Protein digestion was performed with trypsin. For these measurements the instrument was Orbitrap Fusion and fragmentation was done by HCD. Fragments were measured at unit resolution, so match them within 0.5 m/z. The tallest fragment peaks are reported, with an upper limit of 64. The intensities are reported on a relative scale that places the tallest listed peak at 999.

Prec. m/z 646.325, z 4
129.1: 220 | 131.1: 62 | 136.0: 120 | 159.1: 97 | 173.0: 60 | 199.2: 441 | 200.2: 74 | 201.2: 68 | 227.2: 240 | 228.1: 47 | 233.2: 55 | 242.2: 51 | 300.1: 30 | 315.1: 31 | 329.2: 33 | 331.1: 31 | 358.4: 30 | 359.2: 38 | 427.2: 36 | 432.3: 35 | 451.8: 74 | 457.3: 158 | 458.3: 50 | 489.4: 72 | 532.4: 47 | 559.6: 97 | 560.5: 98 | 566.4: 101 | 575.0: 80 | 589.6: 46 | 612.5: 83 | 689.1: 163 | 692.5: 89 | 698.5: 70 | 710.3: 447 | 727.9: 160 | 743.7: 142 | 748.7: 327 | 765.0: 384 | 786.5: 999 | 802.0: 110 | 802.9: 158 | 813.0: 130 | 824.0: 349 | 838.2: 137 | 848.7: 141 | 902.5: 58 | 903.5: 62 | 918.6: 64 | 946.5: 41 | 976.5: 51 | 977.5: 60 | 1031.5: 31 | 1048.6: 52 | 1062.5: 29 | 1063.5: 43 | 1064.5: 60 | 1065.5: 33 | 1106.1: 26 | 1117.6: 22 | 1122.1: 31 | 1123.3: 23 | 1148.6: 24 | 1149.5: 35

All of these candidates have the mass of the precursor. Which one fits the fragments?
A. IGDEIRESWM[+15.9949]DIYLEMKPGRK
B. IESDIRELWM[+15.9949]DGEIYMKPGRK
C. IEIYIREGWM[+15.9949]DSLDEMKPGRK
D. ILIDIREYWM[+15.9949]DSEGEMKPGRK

D, peptide ILIDIREYWM[+15.9949]DSEGEMKPGRK.

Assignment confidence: confident, 98%
Ions assigned: 786.5 y19 3+ | 710.3 y17 3+ | 199.2 a2 | 824.0 y20 3+ | 748.7 y18 3+ | 227.2 b2 | 129.1 y1-H2O | 457.3 y4 | 813.0 b20 3+ | 136.0 imm Y | 159.1 imm W | 559.6 y10 2+ | 451.8 y8 2+ | 698.5 y6-H2O | 1064.5 y17 2+ | 902.5 y8 | 458.3 y4 isotope | 1063.5 b17 2+ | 1031.5 y9 | 1122.1 y18 2+